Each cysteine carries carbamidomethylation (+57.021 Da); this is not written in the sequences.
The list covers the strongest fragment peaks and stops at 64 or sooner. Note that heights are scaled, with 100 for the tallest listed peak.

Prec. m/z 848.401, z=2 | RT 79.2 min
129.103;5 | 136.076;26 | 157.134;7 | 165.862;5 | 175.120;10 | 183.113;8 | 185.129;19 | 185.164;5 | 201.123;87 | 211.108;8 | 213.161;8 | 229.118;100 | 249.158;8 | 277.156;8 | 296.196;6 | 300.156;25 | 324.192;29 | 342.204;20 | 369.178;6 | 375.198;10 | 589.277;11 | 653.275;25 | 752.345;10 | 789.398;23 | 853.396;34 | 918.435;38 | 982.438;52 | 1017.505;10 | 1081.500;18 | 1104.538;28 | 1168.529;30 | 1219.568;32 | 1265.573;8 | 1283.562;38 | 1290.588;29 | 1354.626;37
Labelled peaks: 175.12: y1, 375.20: y3, 653.28: y5, 752.35: y6, 853.40: y7, 982.44: y8, 1081.50: y9, 1168.53: y10, 1283.56: y11, 229.12: b2, 342.20: b3, 589.28: y5-CH4SO, 789.40: y7-CH4SO, 918.44: y8-CH4SO, 1017.51: y9-CH4SO, 1104.54: y10-CH4SO, 1219.57: y11-CH4SO, 1265.57: y11-H2O, 211.11: b2-H2O, 324.19: b3-H2O, 201.12: a2, 157.13: internal-IA-CO, 185.13: internal-IA, 185.16: internal-VI-CO, 213.16: internal-VI, 300.16: internal-IAD
Likeliest peptide: EVIADSVETVMM(ox)AER, 0.55 / EVIADSVETVM(ox)MAER, 0.40
Same sequence; the site is what is uncertain.
Neutral mass: 1694.787 Da

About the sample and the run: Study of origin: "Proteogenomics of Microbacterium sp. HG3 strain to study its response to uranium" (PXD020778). Species: Microbacterium sp. Protease used: trypsin. The instrument used was Q Exactive HF.